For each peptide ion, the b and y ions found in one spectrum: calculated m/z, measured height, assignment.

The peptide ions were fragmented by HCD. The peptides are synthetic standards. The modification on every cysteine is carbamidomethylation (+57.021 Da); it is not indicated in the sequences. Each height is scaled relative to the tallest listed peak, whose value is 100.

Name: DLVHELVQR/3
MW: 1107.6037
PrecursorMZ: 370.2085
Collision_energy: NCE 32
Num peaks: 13
175.119 32 y1
201.627 2 y3²⁺
229.118 6 b2
303.178 48 y2
391.219 84 y6²⁺
402.246 34 y3
440.754 9 y7²⁺
465.246 11 b4
515.330 49 y4
594.288 8 b5
644.373 100 y5
707.372 2 b6
781.432 10 y6

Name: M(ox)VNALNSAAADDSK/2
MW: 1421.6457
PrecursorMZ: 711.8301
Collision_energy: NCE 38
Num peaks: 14
147.113 55 y1
234.145 65 y2
247.111 100 b2
349.172 44 y3
361.154 69 b3
432.191 60 b4
464.199 42 y4
535.236 76 y5
606.273 66 y6
677.310 40 y7
764.342 60 y8
878.385 62 y9
991.469 44 y10
1062.506 30 y11

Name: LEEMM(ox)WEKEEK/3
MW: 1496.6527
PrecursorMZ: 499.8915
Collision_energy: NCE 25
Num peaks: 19
147.113 8 y1
243.134 30 b2
276.155 8 y2
372.177 1 b3
405.198 2 y3
424.711 1 y6²⁺
498.229 7 y7²⁺
503.217 1 b4
533.293 4 y4
563.749 17 y8²⁺
611.760 1 b9²⁺
628.270 100 y9²⁺
650.252 1 b5
662.336 3 y5
676.281 1 b10²⁺
692.792 76 y10²⁺
848.415 6 y6
995.450 2 y7
1126.491 1 y8

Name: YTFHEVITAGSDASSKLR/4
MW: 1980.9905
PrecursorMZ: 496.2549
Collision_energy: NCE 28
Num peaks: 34
175.119 6 y1
265.118 6 b2
275.126 1 b4²⁺
288.203 4 y2
295.685 3 y5²⁺
331.203 13 y6²⁺
339.648 7 b5²⁺
364.860 5 y11³⁺
388.717 10 y7²⁺
389.182 5 b6²⁺
416.298 4 y3
432.233 25 y8²⁺
460.743 98 y9²⁺
496.248 100 b8²⁺
496.262 100 y10²⁺
503.330 12 y4
524.278 11 y15³⁺
546.786 92 y11²⁺
549.246 5 b4
573.300 12 y16³⁺
590.362 26 y5
603.328 13 y12²⁺
606.983 14 y17³⁺
661.399 19 y6
678.288 23 b5
717.383 4 y14²⁺
776.426 14 y7
777.357 60 b6
785.913 2 y15²⁺
863.458 8 y8
890.441 15 b7
920.480 25 y9
991.517 8 y10
1092.564 2 y11

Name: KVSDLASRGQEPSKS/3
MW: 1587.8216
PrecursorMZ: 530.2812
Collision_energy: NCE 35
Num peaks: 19
106.050 13 y1
228.171 9 b2
234.145 14 y2
321.177 3 y3
418.230 19 y4
430.230 8 b4
521.786 11 b10²⁺
523.765 6 y10²⁺
547.272 2 y5
580.307 19 y11²⁺
586.307 59 b11²⁺
634.833 15 b12²⁺
637.820 13 y12²⁺
678.349 71 b13²⁺
681.336 100 y13²⁺
730.871 58 y14²⁺
742.397 12 b14²⁺
1046.522 2 y10
1171.607 4 b11

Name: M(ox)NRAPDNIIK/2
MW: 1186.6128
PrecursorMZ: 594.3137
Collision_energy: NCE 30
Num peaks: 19
147.113 61 y1
260.197 57 y2
262.086 1 b2
351.155 2 b6²⁺
373.281 5 y3
408.177 62 b7²⁺
418.187 5 b3
463.775 1 y8²⁺
464.719 41 b8²⁺
487.324 26 y4
489.224 8 b4
520.796 1 y9²⁺
521.261 1 b9²⁺
699.404 8 y6
701.304 41 b6
770.441 7 y7
815.346 84 b7
928.431 100 b8
1041.515 42 b9